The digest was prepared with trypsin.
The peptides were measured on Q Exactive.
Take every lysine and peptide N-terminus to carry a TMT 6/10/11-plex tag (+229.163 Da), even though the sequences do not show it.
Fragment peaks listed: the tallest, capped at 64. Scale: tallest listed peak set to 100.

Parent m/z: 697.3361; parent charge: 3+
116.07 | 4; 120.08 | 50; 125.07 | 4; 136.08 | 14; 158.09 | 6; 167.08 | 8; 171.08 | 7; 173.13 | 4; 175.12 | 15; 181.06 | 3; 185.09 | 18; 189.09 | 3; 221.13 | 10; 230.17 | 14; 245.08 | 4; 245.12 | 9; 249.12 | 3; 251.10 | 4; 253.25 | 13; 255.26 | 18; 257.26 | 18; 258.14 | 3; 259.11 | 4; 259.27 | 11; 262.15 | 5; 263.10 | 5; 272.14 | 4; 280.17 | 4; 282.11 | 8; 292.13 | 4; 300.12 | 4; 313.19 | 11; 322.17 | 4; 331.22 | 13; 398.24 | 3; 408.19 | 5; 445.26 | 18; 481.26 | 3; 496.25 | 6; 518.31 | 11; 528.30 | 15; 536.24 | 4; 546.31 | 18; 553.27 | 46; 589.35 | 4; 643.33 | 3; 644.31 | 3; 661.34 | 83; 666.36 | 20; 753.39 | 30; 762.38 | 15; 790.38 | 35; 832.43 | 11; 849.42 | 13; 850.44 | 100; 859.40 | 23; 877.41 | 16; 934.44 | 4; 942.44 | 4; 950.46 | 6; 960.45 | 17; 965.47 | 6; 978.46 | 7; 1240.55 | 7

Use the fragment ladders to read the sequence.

The precursor m/z of 697.3361 at charge 3+ translates to a neutral mass of 2088.986 Da.

The y series goes from the C-terminus, and its starting value is water plus a proton (19.018):
y1 175.12: +156.10 = R
y2 262.15: +87.03 = S
y4 496.25: +234.10 = a gap consistent with A + Y, or F + S, or H + P
y5 553.27: +57.02 = G
y6 666.36: +113.09 = L/I
y7 753.39: +87.03 = S
y8 850.44: +97.05 = P
y9 965.47: +115.03 = D
The last y ion falls 1124.52 short of MH+, which corresponds to a gap, left open

b series (read from the N-terminus; start 1.007, a proton):
b1 331.22: +330.21 = T with the terminal +229.16
b2 445.26: +114.04 = N
b3 546.31: +101.05 = T
b4 661.34: +115.03 = D
b5 790.38: +129.04 = E
b6 877.41: +87.03 = S
b7 978.46: +101.05 = T
b9 1240.55: +262.09 = a gap consistent with D + F, or M + M

Given the precursor mass, the b ion at 978.46 and the y ion at 965.47 break bonds that are 147.07 apart: F

Sequence with mass gaps: TNTDESTFDPSLG[234.10]SR. Any L could be I.

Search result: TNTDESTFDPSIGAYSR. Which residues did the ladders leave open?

234.10 = AY (calculated 234.100)
Whole peptide: calculated 2088.980 Da, measured 2088.986.

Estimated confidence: very high
Peak labels:
mz,ion
175.12,y1
262.15,y2
496.25,y4
553.27,y5
666.36,y6
753.39,y7
850.44,y8
965.47,y9
331.22,b1
445.26,b2
546.31,b3
661.34,b4
790.38,b5
877.41,b6
978.46,b7
1240.55,b9
158.09,y1-NH3
245.12,y2-NH3
408.19,y3-NH3
536.24,y5-NH3
832.43,y8-H2O
528.30,b3-H2O
643.33,b4-H2O
644.31,b4-NH3
859.40,b6-H2O
960.45,b7-H2O
518.31,a3
762.38,a5
849.42,a6
950.46,a7
167.08,PS-H2O internal
171.08,ST-H2O internal
185.09,PS internal
189.09,ST internal
221.13,TF-CO internal
245.08,DE internal
249.12,TF internal
251.10,YS internal
258.14,SIG internal
263.10,FD internal
282.11,DPS-H2O internal
292.13,GAY internal
300.12,DPS internal
120.08,imm F
136.08,imm Y
230.17,whole tag